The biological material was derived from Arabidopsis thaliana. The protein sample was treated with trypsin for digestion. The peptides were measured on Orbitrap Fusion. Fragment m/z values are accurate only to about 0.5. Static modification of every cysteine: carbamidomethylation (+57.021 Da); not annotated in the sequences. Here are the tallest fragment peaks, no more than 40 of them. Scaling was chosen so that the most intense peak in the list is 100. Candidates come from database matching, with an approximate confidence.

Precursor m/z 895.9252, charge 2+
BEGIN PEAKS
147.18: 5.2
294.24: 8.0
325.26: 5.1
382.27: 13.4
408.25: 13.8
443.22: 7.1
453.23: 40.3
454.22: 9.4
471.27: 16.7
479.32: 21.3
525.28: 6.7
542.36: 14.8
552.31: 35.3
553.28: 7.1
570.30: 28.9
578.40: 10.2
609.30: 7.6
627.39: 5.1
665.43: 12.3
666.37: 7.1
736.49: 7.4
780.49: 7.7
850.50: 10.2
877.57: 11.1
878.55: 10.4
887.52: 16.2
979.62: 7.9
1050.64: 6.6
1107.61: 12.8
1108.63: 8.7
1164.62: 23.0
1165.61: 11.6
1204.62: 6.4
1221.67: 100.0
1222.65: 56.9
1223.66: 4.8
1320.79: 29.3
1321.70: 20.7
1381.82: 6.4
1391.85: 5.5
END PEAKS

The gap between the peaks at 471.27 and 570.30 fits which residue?
Between the peaks lies a gap of 99.03, matching valine (V), for which the residue mass is 99.07.

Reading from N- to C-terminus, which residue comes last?
That is lysine (K).

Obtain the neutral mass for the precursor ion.
Take the m/z, subtract 1.00728, multiply what remains by 2, and you get 1789.836 Da.

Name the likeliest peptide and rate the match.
{"GGGGGGGAVGGGAENASVANFK": 0.99}

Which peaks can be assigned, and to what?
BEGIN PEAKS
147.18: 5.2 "y1"
294.24: 8.0 "y2"
325.26: 5.1 "b6-H2O"
382.27: 13.4 "b7-H2O"
408.25: 13.8 "y3"
443.22: 7.1 "a8"
453.23: 40.3 "b8-H2O"
454.22: 9.4 "b8-H2O 13C"
471.27: 16.7 "b8"
479.32: 21.3 "y4"
525.28: 6.7 "?"
542.36: 14.8 "a9"
552.31: 35.3 "b9-H2O"
553.28: 7.1 "?"
570.30: 28.9 "b9"
578.40: 10.2 "y5"
609.30: 7.6 "b10-H2O"
627.39: 5.1 "b10"
665.43: 12.3 "y6"
666.37: 7.1 "?"
736.49: 7.4 "y7"
780.49: 7.7 "?"
850.50: 10.2 "y8"
877.57: 11.1 "?"
878.55: 10.4 "?"
887.52: 16.2 "?"
979.62: 7.9 "y9"
1050.64: 6.6 "y10"
1107.61: 12.8 "y11"
1108.63: 8.7 "y11 13C"
1164.62: 23.0 "y12"
1165.61: 11.6 "y12 13C"
1204.62: 6.4 "y13-NH3"
1221.67: 100.0 "y13"
1222.65: 56.9 "y13 13C"
1223.66: 4.8 "?"
1320.79: 29.3 "y14"
1321.70: 20.7 "y14 13C"
1381.82: 6.4 "?"
1391.85: 5.5 "y15"
END PEAKS

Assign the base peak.
Identity of m/z 1221.67: y13 - the last 13 residues (GGGAENASVANFK), charge 1+.

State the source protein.
Tripeptidyl-peptidase 2 (TPP2, F4JVN6), residues 85 to 106; the same sequence is also encoded elsewhere (other genes: 2).

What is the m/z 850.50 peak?
What appears at m/z 850.50 is y8, namely the last 8 residues (NASVANFK), charge 1+.

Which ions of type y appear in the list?
y1, y2, y3, y4, y5, y6, y7, y8, y9, y10, y11, y12, y13, y14 and y15.